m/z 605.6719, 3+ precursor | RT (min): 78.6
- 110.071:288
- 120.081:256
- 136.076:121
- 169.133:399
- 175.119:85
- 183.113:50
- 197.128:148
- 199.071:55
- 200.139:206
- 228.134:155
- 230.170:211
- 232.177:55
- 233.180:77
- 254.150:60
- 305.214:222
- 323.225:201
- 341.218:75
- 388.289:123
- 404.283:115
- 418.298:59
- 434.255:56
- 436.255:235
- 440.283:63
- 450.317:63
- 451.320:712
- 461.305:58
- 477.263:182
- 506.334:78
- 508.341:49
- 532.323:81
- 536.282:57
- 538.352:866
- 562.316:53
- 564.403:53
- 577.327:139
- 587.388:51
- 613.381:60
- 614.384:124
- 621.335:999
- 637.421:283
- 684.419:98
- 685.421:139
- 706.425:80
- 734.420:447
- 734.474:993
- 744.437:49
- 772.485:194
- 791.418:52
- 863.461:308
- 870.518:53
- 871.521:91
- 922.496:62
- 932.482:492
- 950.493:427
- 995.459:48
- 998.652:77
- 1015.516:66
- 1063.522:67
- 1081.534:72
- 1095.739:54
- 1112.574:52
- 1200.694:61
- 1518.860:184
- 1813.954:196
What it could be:
1. [TMTpro]-MANLESMPVSK[TMTpro], secure
Theoretical neutral mass: 1813.9927 Da
Error: +0.6 ppm
Intensity explained: 62%
From protein: Calcium-dependent secretion activator 1 (Cadps, Q62717)
Location: 349-359
Protein's organism: Rattus norvegicus
Precursor neutral mass: 1813.994 Da
Specificity: one end was not made by the enzyme
Stretches of unproven order: A2-N3
Fragment assignments:
y1 +K[TMTpro]: 451.320
y2 +S: 538.352
y3 +V: 637.421
y4 +P: 734.474
b1 +[TMTpro]-M: 436.255
b3 +AN: 621.335
b4 +L: 734.420
b5 +E: 863.461
b6 +S: 950.493
b7 +M: 1081.534
b6-H2O: 932.482
b7-H2O: 1063.522
a4: 706.425
a6: 922.496
internal PV-CO: 169.133
internal PV: 197.128
internal NL-CO: 200.139
internal NL: 228.134
cleaved tag: 305.214

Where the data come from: The sample is from Rattus norvegicus. The protease used was trypsin. Mass spectrometer: Q Exactive HF.